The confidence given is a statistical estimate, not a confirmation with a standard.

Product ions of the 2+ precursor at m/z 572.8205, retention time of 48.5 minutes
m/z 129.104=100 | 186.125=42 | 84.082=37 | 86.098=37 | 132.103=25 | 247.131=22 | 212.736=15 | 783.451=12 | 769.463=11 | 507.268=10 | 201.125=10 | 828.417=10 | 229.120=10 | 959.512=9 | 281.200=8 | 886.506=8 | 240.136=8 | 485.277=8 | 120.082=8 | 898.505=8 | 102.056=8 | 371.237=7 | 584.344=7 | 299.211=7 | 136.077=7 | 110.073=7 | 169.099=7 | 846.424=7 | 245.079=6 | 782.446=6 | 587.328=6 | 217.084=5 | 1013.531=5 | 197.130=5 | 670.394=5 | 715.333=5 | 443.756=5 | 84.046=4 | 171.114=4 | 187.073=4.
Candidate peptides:
- GKLGKDAVEDL - very high, 99%
Modifications: none; Chemical formula: C49H85N13O18; Calculated monoisotopic mass: 1143.6136 Da; Intensity explained: 57%; Backbone bonds with an ion: 6 of 10; Protein match: Dermcidin (DCD, P81605); Organism: Homo sapiens; Neutral mass: 1143.626 Da
Peak annotations:
m/z 129.104=100 <?> | 186.125=42 <b2+> | 84.082=37 <immonium K-NH3> | 86.098=37 <immonium L/I> | 132.103=25 <y1+> | 247.131=22 <y2+> | 212.736=15 <?> | 783.451=12 <?> | 769.463=11 <b8+> | 507.268=10 <b10++> | 201.125=10 <?> | 828.417=10 <y8-H2O+> | 229.120=10 <y2-H2O+> | 959.512=9 <y9+> | 281.200=8 <b3-H2O+> | 886.506=8 <?> | 240.136=8 <?> | 485.277=8 <?> | 120.082=8 <?> | 898.505=8 <b9+> | 102.056=8 <immonium E> | 371.237=7 <?> | 584.344=7 <?> | 299.211=7 <b3+> | 136.077=7 <?> | 110.073=7 <?> | 169.099=7 <b2-NH3+> | 846.424=7 <y8+> | 245.079=6 <int. ED> | 782.446=6 <?> | 587.328=6 <?> | 217.084=5 <int. ED-CO> | 1013.531=5 <b10+> | 197.130=5 <?> | 670.394=5 <b7+> | 715.333=5 <?> | 443.756=5 <?> | 84.046=4 <immonium E-H2O> | 171.114=4 <int. LG> | 187.073=4 <int. DA>.

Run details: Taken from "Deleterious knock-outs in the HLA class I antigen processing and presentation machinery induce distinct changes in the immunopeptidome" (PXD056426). The sample was taken from Homo sapiens. Sample conditions: strain: HAP1; material: cultured cells; extract: HLA class I immunopeptides (W6/32 immunoprecipitation). The analysis was done without digesting the sample with a protease. The instrument was Q Exactive HF, and the fragmentation method was HCD.